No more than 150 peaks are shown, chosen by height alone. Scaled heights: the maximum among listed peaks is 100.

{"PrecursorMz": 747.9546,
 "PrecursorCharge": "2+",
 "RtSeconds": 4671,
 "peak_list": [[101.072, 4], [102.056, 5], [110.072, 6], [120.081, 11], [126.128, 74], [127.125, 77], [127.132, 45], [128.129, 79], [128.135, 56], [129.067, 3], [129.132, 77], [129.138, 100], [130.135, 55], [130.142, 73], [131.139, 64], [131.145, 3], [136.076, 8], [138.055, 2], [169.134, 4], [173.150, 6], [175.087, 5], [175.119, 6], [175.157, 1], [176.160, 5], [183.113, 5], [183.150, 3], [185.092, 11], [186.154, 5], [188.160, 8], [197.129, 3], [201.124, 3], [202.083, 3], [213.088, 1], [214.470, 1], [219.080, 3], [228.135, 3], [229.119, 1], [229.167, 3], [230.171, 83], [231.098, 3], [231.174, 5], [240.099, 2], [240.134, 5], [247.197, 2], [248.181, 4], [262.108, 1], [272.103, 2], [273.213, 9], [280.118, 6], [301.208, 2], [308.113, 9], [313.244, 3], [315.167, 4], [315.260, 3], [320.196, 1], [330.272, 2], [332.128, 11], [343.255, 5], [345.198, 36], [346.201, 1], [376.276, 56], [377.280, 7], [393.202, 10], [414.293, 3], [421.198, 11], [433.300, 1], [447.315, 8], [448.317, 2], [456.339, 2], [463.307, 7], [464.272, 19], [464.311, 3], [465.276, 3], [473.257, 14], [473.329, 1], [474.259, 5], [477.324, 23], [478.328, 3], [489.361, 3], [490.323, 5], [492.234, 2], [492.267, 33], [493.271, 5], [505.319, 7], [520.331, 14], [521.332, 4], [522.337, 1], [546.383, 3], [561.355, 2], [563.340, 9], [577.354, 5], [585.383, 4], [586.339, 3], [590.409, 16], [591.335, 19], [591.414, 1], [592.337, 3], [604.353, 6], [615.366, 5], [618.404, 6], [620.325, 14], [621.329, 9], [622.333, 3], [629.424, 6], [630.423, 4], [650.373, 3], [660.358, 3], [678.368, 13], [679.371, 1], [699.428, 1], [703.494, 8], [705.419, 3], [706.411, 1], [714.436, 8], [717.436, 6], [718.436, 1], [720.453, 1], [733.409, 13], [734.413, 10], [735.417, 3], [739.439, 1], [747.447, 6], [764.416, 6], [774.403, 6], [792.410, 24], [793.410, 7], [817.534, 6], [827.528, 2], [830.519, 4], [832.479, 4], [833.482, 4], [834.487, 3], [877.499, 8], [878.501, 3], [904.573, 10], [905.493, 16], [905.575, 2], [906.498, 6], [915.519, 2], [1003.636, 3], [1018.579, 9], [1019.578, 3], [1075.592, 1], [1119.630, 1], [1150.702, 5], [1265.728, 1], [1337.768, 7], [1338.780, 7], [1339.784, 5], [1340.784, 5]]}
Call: (tmt)-DFVSNLLTK(tmt)
Match probability: 0.99
Formula: C63[13C]8H117N13[15N]2O19
Calculated monoisotopic mass: 1493.8859 Da
Explained intensity: 73%
Peak labels: 120.081 imm. F, 126.128 reporter ion, 127.125 reporter ion, 127.132 reporter ion, 128.129 reporter ion, 128.135 reporter ion, 129.132 reporter ion, 129.138 reporter ion, 130.135 reporter ion, 130.142 reporter ion, 131.139 reporter ion, 131.145 reporter ion, 202.083 SN internal, 228.135 NL internal, 230.171 cleaved tag, 231.174 cleaved tag 13C, 315.167 SNL internal, 345.198 b(1), 346.201 b(1) 13C, 376.276 y(1), 377.280 y(1) 13C, 464.272 a(2), 465.276 a(2) 13C, 477.324 y(2), 478.328 y(2) 13C, 492.267 b(2), 493.271 b(2) 13C, 563.340 a(3), 590.409 y(3), 591.335 b(3), 591.414 y(3) 13C, 592.337 b(3) 13C, 650.373 a(4), 660.358 b(4)-18, 678.368 b(4), 679.371 b(4) 13C, 703.494 y(4), 739.439 precursor-17^2, 764.416 a(5), 774.403 b(5)-18, 792.410 b(5), 793.410 b(5) 13C, 817.534 y(5), 877.499 a(6), 878.501 a(6) 13C, 904.573 y(6), 905.493 b(6), 905.575 y(6) 13C, 906.498 b(6) 13C, 1003.636 y(7), 1018.579 b(7), 1019.578 b(7) 13C, 1119.630 b(8), 1150.702 y(8)

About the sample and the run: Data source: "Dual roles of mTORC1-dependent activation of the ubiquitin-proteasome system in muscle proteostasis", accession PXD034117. Taxonomy: Mus musculus. Conditions of this sample: material: skeletal muscle. Protease: trypsin. Mass spectrometer: Q Exactive HF.